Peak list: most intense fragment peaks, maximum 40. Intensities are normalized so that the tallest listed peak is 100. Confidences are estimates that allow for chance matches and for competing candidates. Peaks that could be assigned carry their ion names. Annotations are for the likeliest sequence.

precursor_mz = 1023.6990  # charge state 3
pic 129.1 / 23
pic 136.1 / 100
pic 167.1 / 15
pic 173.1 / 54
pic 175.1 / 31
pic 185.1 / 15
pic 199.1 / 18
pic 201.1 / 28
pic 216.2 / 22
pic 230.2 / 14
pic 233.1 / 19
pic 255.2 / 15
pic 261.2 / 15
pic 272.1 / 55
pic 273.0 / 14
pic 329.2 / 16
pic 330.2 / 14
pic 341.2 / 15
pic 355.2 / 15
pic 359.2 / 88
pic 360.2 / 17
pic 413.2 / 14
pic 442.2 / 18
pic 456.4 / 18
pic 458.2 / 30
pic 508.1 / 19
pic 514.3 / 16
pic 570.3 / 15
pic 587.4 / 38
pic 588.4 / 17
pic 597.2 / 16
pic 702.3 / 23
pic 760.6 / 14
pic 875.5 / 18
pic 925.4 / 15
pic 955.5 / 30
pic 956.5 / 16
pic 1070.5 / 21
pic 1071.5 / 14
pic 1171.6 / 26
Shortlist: no peptide assigned

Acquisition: Organism: Mus musculus. The measurements were made on Orbitrap Fusion Lumos. The fragment scans are low resolution (about ±0.5 m/z).